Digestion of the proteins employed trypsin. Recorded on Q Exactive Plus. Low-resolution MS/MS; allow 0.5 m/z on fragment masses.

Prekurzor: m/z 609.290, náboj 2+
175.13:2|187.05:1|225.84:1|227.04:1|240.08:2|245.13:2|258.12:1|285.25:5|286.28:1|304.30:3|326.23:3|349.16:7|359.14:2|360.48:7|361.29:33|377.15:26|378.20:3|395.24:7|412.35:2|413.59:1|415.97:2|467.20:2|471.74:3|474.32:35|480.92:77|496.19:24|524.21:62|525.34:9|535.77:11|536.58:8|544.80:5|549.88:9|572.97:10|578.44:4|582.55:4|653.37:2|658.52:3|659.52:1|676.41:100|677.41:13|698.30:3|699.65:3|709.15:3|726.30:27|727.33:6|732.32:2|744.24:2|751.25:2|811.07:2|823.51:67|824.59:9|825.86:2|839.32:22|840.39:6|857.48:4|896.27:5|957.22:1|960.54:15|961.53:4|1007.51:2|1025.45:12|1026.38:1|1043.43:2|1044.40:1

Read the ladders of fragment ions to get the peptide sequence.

Since the precursor at m/z 609.290 has charge 2+, its neutral mass is 1216.565 Da.

y ions: C-terminus first, starting mass water plus a proton (19.018):
y1 175.13: +156.11 = R
y2 304.30: +129.17 = E
y3 361.29: +56.99 = G
y4 474.32: +113.03 = L/I
y6 676.41: +202.09 = a gap, perhaps A + M, or D + S, or T + T
y7 823.51: +147.10 = F
y8 960.54: +137.03 = H
Last y ion to whole peptide (MH+): 257.03 = a gap, perhaps A + W, or C(+57.02) + P, or E + K/Q, or R + T

Here is the b series, read from the N-terminus and starting from a proton (1.007):
b? 395.24: +394.23 = a stretch that the mass alone does not identify
b? 744.24: +349.00 = a gap, perhaps W + Y
b? 857.48: +113.24 = L/I
Step from the final b ion to the whole peptide (MH+ - H2O): 342.08 = a gap, perhaps R + W

Partial sequence: [257.03]HF[202.09]LGER. Any L could be I.

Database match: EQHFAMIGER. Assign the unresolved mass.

257.03: EQ, 257.101 by calculation
202.09: AM, 202.078 by calculation
Calculated mass 1216.566 Da; observed 1216.565 Da.

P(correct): 0.99
Interpreted peaks: y1 = 175.13, b2-H2O = 240.08, y2 = 304.30, y3 = 361.29, b3-H2O = 377.15, b3 = 395.24, y4 = 474.32, y8++ = 480.92, b4-H2O = 524.21, y9-H2O++ = 535.77, y9++ = 544.80, y6-H2O = 658.52, y6-H2O M+1 = 659.52, y6 = 676.41, y6 M+1 = 677.41, b6-H2O = 726.30, b6 = 744.24, y7 = 823.51, y7 M+1 = 824.59, b7-H2O = 839.32, b7 = 857.48, y8 = 960.54, y8 M+1 = 961.53, b9-H2O = 1025.45, b9-H2O M+1 = 1026.38